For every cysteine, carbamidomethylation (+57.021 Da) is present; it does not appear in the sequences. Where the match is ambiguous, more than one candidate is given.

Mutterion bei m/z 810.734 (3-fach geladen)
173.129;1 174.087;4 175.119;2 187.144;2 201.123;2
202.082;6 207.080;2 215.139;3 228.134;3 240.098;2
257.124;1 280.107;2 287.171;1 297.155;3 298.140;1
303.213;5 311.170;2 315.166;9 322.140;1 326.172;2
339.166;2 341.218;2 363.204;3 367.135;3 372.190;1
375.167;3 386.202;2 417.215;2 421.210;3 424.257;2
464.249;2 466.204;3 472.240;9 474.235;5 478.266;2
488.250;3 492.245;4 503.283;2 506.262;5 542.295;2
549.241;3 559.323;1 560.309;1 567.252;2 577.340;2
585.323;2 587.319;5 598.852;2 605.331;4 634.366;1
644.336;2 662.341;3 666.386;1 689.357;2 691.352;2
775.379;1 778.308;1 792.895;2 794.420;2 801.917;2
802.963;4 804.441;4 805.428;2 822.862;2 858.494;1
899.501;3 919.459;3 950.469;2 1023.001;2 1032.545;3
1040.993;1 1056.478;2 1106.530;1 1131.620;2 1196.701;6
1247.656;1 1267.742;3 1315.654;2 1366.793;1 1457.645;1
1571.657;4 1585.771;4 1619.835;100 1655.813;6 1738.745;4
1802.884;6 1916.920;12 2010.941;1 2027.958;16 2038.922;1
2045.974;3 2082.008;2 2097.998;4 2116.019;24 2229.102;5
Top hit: NSLAQNFASNHDVLDLCIDRK (99%)
Modified residues: only the fixed ones
Molecular formula: C102H164N32O35S
Backbone bonds with an ion: 13 of 20
Source protein: Bleomycin hydrolase (NEMVEDRAFT_v1g86594, A7RM23)
Position in protein: 28-48
Organism: Nematostella vectensis
Stretches of unproven order: N1-S2, S9-D12, C17-D19, R20-K21
Marked peaks: 2116.02 (y18), 2027.96 (y17-17), 1916.92 (y16), 315.17 (b3), 1802.88 (y15), 202.08 (b2), 1655.81 (y14), 303.21 (y2), 2229.10 (y19), 2098.00 (y18-18), 804.44 (y6), 174.09 (a2), 919.46 (y7), 1032.55 (y8), 297.16 (b3-18), 367.14 (internal NHD), 466.20 (internal NHDV), 691.35 (y5), 1023.00 (y17(2+)), 1131.62 (y9), 386.20 (b4), 792.90 (y13(2+)), 298.14 (b3-17), 775.38 (b7), 1106.53 (y19-17(2+)), 287.17 (a3)

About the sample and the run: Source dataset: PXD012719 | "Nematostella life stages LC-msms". Material from Nematostella vectensis was analysed. Digestion was done with trypsin. Which instrument? Q Exactive. Fragment peaks have been charge-reduced to 1+ wherever their charge could be determined.